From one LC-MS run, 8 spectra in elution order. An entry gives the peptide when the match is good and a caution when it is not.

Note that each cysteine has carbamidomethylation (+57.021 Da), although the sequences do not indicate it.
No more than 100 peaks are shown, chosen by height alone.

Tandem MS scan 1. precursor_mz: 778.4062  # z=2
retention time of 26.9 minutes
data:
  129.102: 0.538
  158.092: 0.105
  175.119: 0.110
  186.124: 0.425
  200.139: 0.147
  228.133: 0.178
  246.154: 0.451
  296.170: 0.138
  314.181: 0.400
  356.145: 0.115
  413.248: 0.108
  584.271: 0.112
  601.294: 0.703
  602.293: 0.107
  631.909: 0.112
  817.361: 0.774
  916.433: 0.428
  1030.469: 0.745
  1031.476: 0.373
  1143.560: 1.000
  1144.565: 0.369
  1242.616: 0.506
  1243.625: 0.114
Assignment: no confident match

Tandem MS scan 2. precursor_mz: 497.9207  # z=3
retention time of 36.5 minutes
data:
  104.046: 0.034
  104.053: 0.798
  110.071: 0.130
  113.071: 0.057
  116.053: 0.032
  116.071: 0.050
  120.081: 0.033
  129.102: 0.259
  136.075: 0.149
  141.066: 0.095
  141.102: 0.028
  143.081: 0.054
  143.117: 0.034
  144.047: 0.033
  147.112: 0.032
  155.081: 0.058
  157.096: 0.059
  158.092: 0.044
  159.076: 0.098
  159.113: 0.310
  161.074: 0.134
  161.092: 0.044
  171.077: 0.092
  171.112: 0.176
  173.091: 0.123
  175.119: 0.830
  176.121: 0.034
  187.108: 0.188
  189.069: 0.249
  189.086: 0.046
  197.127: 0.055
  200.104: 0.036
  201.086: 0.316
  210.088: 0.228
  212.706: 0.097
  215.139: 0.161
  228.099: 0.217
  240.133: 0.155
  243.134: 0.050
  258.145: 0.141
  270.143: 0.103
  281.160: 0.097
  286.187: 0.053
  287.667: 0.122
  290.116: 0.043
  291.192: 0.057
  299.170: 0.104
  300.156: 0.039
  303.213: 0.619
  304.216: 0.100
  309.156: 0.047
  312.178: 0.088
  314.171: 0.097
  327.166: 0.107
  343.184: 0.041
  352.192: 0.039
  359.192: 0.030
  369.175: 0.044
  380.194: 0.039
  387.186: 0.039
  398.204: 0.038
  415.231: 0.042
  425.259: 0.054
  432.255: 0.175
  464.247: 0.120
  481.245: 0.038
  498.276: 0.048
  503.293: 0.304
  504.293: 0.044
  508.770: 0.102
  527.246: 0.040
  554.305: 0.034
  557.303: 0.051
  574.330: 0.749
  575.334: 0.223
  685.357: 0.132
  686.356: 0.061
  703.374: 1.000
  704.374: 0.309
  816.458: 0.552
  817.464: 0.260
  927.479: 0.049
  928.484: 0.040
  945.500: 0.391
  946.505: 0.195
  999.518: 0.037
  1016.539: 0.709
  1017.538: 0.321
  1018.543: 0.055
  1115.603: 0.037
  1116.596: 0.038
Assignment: no peptide assigned

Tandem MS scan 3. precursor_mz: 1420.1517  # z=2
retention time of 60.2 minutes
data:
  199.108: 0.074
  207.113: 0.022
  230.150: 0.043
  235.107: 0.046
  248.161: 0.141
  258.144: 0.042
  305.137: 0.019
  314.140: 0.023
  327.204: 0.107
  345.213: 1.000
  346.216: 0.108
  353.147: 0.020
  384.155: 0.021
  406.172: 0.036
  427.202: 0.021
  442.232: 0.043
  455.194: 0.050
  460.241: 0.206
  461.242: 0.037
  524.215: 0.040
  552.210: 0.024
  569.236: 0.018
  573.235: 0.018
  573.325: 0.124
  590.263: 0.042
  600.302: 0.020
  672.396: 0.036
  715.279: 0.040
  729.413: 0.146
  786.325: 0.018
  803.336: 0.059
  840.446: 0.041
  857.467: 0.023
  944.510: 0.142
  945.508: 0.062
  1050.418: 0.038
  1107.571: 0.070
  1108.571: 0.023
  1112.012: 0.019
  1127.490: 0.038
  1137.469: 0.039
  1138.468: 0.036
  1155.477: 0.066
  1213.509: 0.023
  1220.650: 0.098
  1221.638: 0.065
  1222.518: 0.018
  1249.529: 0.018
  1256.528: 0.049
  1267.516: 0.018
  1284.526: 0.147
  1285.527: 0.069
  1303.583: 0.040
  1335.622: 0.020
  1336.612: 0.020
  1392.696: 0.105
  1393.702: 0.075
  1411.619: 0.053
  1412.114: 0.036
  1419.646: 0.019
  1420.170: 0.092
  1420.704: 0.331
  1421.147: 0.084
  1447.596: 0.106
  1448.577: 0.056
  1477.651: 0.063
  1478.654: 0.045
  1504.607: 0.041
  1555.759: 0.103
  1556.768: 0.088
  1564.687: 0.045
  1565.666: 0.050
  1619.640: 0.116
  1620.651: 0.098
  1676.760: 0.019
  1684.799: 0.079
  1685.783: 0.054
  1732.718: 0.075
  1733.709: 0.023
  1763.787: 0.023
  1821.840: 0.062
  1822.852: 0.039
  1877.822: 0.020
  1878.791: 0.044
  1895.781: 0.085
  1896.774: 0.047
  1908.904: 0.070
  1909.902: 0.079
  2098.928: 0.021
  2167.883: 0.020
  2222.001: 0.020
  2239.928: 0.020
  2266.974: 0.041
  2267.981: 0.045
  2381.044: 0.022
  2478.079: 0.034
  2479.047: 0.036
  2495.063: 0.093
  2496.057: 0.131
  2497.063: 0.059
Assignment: no reliable match

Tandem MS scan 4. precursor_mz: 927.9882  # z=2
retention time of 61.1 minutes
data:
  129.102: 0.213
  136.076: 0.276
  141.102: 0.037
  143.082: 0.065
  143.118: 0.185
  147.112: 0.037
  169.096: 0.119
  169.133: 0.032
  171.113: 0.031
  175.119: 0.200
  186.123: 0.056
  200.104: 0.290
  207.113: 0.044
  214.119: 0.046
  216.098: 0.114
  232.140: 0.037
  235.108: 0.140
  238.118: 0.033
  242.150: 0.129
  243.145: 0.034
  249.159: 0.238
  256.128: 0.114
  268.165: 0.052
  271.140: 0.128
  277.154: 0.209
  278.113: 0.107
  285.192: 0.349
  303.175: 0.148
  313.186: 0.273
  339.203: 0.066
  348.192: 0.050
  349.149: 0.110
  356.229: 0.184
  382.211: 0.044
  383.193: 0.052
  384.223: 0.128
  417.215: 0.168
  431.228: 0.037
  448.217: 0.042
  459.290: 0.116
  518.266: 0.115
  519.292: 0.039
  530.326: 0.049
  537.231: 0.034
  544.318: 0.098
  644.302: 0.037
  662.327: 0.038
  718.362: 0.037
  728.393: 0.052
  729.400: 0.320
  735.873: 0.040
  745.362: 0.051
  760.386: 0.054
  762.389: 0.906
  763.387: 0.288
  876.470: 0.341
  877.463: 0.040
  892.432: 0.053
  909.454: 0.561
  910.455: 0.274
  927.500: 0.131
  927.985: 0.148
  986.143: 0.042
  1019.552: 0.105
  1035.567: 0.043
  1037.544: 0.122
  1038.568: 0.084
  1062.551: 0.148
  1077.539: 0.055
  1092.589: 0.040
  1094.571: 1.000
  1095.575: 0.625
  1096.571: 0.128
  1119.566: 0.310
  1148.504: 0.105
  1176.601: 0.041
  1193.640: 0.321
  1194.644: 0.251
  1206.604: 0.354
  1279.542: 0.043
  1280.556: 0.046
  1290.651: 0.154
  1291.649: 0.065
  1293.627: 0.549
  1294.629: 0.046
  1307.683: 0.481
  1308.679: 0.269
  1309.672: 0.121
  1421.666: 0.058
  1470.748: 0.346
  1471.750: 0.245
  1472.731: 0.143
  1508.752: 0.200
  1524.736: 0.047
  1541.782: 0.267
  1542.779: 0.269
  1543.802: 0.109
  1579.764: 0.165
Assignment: AAGIAYNVGKFPFTANGR as its M+1 isotope - 99%
Ion assignments: immonium Y = 136.076, b2 = 143.082, internal GI-CO = 143.118, internal GI = 171.113, y1 = 175.119, internal GK = 186.123, b3 = 200.104, internal AY-CO = 207.113, internal NV = 214.119, y2 = 232.140, internal AY = 235.108, internal AGI = 242.150, internal NVG = 271.140, internal YN = 278.113, a4 = 285.192, b4 = 313.186, internal IAY = 348.192, internal AYN = 349.149, a5 = 356.229, b5 = 384.223, y4 = 417.215, internal AYNV = 448.217, y5 = 518.266, b7-NH3 = 644.302, y13^2 = 735.873, y7-NH3 = 745.362, y7 = 762.389, y7+i = 763.387, y8-NH3 = 892.432, y8 = 909.454, y8+i = 910.455, y9-H2O = 1019.552, y9 = 1037.544, y10-NH3 = 1077.539, b11 = 1092.589, y10 = 1094.571, y10+i = 1095.575, y10+2i = 1096.571, y11-NH3 = 1176.601, y11 = 1193.640, y11+i = 1194.644, y12-NH3 = 1290.651, y12-NH3+i = 1291.649, y12 = 1307.683, y12+i = 1308.679, y12+2i = 1309.672, y13 = 1470.748, y13+i = 1471.750, y14 = 1541.782, y14+i = 1542.779

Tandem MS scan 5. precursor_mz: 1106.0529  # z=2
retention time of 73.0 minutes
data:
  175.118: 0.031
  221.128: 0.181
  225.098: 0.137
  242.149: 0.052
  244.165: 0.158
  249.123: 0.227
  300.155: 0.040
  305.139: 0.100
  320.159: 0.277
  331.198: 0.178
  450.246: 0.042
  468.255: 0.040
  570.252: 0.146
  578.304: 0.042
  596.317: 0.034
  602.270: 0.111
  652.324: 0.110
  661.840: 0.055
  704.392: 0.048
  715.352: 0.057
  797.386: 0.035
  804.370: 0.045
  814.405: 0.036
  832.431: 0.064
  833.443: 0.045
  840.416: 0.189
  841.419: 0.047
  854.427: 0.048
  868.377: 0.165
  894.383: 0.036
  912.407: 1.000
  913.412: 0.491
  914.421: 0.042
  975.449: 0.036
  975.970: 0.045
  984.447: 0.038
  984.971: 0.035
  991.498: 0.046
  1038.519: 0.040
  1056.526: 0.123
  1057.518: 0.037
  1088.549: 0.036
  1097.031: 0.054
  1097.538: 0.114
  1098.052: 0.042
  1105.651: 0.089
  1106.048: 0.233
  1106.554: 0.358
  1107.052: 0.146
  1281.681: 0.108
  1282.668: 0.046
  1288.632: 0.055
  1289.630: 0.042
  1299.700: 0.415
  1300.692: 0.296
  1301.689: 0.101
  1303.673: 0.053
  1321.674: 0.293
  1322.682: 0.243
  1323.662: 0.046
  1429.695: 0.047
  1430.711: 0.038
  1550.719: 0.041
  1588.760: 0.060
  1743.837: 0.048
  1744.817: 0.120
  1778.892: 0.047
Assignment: TFALDLNDPGHILWQHSPK and a sodium ion in place of a proton (+21.982 Da), position not fixed by the fragments - 90%
Ion assignments: a2 = 221.128, internal HS = 225.098, y2 = 244.165, b2 = 249.123, b3 = 320.159, y3 = 331.198, y4-H2O = 450.246, y4 = 468.255, b5 = 570.252, y5-H2O = 578.304, y5 = 596.317, b11^2 = 602.270, b13^2 = 715.352, b7 = 797.386, b8-H2O = 894.383, b8 = 912.407, b8+i = 913.412, b8+2i = 914.421, b17-H2O^2 = 975.449, b17-NH3^2 = 975.970, p-H2O^2 = 1097.031, p-NH3^2 = 1097.538, p^2 = 1106.048, p^2+i = 1106.554, p^2+2i = 1107.052, y11-H2O = 1281.681, y11-NH3 = 1282.668, y11 = 1299.700, b13 = 1429.695, b15 = 1743.837, y15 = 1778.892

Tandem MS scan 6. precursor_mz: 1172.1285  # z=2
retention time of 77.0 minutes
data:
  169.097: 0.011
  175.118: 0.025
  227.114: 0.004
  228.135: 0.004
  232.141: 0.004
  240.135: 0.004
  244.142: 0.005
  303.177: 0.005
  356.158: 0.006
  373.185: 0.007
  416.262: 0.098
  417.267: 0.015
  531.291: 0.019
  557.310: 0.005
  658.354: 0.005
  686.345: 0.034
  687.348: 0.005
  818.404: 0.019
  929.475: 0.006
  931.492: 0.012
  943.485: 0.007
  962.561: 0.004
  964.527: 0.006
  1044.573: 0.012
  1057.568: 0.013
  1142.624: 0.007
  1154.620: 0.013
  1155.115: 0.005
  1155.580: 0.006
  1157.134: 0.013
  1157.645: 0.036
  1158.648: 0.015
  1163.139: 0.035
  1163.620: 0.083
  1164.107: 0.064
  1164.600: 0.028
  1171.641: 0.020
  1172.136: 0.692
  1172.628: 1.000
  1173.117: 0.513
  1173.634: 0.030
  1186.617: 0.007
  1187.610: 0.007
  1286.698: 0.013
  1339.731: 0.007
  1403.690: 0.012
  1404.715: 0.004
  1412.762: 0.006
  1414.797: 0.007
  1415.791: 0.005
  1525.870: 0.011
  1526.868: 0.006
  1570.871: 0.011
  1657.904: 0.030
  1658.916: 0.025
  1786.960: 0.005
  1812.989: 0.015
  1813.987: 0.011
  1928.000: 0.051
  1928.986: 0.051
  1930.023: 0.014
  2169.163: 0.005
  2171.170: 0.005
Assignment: ARELGEN[Deamidated]GVKEILISAEDLAGR as its M+2 isotope - 85% or ARELGENGVKEILISAEDLAGR as its M+3 isotope - 5%
The extra dalton could be deamidation or an isotope peak.
Ion assignments, assuming the first: y1 = 175.118, y2 = 232.141, y3 = 303.177, y4 = 416.262, y4+i = 417.267, y5 = 531.291, y8 = 818.404, y9 = 931.492, y10 = 1044.573, y20^2 = 1057.568, y11 = 1157.645, y11+i = 1158.648, y12 = 1286.698, y13 = 1414.797, y13+i = 1415.791, y15 = 1570.871

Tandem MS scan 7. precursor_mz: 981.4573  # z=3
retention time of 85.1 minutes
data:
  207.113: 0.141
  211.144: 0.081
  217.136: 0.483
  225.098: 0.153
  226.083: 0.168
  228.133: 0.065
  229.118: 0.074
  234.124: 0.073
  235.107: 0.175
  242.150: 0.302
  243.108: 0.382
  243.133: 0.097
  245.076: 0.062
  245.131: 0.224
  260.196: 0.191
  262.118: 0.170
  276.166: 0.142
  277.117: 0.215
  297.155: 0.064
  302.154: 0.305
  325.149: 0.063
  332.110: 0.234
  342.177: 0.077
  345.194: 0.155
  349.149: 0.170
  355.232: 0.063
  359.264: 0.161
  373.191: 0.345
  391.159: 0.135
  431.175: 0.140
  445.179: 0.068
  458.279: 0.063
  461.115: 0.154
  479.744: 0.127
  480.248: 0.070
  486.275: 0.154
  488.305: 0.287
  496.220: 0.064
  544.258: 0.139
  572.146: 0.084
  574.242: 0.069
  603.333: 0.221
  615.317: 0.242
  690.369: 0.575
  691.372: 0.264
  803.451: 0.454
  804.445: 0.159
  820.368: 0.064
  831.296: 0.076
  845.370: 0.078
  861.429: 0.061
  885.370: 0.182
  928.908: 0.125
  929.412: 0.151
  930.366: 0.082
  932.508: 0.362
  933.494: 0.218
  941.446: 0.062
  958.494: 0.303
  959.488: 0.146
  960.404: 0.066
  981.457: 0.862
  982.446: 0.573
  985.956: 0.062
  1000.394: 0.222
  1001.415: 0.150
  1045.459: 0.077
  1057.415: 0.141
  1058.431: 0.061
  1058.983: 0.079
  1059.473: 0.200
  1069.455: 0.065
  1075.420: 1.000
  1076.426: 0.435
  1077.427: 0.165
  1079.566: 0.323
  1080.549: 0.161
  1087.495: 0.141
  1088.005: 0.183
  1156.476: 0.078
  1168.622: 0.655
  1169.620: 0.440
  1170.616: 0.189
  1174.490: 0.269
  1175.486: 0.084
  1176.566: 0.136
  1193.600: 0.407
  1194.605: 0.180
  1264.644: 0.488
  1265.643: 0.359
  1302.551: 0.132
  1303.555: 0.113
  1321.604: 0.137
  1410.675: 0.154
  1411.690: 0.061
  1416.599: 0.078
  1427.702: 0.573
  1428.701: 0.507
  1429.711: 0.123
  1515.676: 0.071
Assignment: MLAALEDDDDVQN[Deamidated]VFANFEISDEVLK as its M+1 isotope - 65% or MLAALEDDDDVQ[Deamidated]NVFANFEISDEVLK as its M+1 isotope - 15% or MLAALEDDDDVQNVFANFEISDEVLK as its M+2 isotope - 5%
The extra dalton could be deamidation or an isotope peak.
Ion assignments, assuming the first: a2 = 217.136, b2 = 245.131, y2 = 260.196, internal SDE = 332.110, y3 = 359.264, internal NFE = 391.159, internal SDEV = 431.175, internal DDDD = 461.115, y4 = 488.305, y5 = 603.333, y6 = 690.369, y6+i = 691.372, y7 = 803.451, y9 = 1079.566, y10-NH3 = 1176.566, y10 = 1193.600, y10+i = 1194.605, y11 = 1264.644, y11+i = 1265.643

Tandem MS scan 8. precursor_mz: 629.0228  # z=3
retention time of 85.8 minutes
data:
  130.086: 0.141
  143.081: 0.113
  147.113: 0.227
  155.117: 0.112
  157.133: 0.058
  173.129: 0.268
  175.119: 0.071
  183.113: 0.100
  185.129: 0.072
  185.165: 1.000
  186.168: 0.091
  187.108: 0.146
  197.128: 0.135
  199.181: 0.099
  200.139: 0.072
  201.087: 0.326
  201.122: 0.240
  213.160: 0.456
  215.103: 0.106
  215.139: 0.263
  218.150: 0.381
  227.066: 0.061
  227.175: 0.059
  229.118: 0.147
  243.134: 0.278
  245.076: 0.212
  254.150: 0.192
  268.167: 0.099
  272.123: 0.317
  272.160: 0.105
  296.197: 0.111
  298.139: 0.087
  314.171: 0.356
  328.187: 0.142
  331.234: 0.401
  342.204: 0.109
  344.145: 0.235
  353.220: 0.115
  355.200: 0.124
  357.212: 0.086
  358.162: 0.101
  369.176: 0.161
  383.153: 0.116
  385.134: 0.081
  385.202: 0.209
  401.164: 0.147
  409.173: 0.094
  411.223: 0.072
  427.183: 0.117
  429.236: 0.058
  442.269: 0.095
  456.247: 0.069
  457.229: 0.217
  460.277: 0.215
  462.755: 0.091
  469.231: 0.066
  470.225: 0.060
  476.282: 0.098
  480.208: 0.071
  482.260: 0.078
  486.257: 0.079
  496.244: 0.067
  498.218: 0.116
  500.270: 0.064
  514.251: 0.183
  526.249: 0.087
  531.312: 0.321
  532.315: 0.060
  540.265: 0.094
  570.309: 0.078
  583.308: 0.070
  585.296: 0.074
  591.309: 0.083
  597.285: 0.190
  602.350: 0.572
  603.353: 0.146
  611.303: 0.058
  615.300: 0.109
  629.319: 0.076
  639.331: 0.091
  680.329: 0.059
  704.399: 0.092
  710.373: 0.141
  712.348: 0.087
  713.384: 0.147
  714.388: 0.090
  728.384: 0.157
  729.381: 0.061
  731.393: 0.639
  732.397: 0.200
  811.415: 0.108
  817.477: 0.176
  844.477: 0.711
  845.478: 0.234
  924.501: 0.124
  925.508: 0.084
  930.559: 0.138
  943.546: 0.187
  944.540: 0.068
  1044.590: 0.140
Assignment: none found

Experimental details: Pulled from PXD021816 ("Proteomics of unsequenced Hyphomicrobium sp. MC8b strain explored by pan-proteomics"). The sample was prepared from Hyphomicrobium sp. MC8b. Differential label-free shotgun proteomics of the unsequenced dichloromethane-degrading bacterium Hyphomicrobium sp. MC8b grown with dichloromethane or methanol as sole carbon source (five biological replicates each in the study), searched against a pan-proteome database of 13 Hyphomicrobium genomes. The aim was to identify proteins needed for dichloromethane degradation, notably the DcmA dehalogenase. Experimental condition: strain: MC8b; material: cells; medium: mineral minimal medium; time: exponential phase; genome: PRJEB40967. Protein cleavage by trypsin. The mass spectrometer used for acquisition was Q Exactive HF.